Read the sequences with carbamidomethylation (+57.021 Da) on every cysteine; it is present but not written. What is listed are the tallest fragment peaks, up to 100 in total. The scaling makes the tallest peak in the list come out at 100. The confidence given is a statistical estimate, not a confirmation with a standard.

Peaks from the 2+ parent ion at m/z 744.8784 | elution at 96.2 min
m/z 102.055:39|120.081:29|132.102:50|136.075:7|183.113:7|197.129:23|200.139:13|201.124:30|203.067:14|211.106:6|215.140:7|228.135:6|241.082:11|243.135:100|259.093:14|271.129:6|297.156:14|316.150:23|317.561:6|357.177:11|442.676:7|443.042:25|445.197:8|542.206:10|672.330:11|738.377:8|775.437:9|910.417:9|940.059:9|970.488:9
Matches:
1. SDLENLLNSIEEL	probable
Chemical formula: C63H105N15O26
Calculated monoisotopic mass: 1487.7355 Da
Error: +4.5 ppm
Bond coverage: 4 of 12
From protein: Ascorbate-specific PTS system EIIA component (ulaC, A0A0B7GT00)
Location: 140-152
Neutral mass: 1487.742 Da
Stretches of unproven order: S1-D2, N5-E12
Ion assignments: 243.135: y2-H2O; 132.102: y1; 102.055: E immonium; 201.124: internal-SI; 316.150: b3; 259.093: internal-EE; 203.067: b2; 200.139: internal-NL-CO; 241.082: internal-EE-H2O; 357.177: internal-LEN; 542.206: b5-NH3; 445.197: b4; 183.113: internal-SI-H2O; 228.135: internal-NL

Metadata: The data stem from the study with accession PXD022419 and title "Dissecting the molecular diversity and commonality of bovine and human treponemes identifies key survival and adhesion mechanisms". The sample: material: cell pellet. The protease here was trypsin. The measurements were made on Q Exactive.